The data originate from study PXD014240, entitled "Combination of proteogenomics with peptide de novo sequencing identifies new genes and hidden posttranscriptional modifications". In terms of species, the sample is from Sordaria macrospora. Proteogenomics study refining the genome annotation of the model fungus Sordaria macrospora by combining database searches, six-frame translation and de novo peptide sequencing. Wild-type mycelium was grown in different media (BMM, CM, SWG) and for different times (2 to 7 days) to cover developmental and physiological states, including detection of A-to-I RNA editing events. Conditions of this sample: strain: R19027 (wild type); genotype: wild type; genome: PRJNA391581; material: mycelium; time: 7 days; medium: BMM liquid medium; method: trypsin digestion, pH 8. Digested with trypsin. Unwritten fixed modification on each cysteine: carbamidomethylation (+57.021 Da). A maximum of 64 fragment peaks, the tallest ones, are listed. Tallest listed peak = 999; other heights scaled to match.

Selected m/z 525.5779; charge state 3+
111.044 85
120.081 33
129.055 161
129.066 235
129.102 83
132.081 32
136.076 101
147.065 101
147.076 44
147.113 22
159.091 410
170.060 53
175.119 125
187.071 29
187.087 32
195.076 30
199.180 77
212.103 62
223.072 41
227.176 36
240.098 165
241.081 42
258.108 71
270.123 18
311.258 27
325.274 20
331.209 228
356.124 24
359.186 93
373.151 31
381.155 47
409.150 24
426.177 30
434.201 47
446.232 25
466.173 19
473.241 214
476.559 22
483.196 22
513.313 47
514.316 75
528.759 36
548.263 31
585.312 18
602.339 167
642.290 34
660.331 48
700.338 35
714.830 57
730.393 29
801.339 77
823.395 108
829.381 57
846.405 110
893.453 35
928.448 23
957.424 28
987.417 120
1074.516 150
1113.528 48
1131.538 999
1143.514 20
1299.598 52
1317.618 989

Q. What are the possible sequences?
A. EQWGEVEDRDGVR (confidence 99%)

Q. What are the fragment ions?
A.
| m/z | ion |
|---|---|
| 159.091 | imm(W) |
| 175.119 | y1 |
| 187.071 | int(GE) |
| 240.098 | b2-H2O |
| 241.081 | b2-NH3 |
| 258.108 | b2 |
| 331.209 | y3 |
| 359.186 | y6 2+ |
| 373.151 | int(WGE) |
| 426.177 | b3-H2O |
| 446.232 | y4 |
| 473.241 | y8 2+ |
| 483.196 | b4-H2O |
| 528.759 | y9-H2O 2+ |
| 585.312 | y5-NH3 |
| 602.339 | y5 |
| 700.338 | y6-NH3 |
| 714.830 | y12-NH3 2+ |
| 829.381 | y7-NH3 |
| 846.405 | y7 |
| 928.448 | y8-NH3 |
| 1074.516 | y9 |
| 1113.528 | y10-H2O |
| 1131.538 | y10 |
| 1299.598 | y11-H2O |
| 1317.618 | y11 |

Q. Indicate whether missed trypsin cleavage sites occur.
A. Yes: after R9 (1 in all).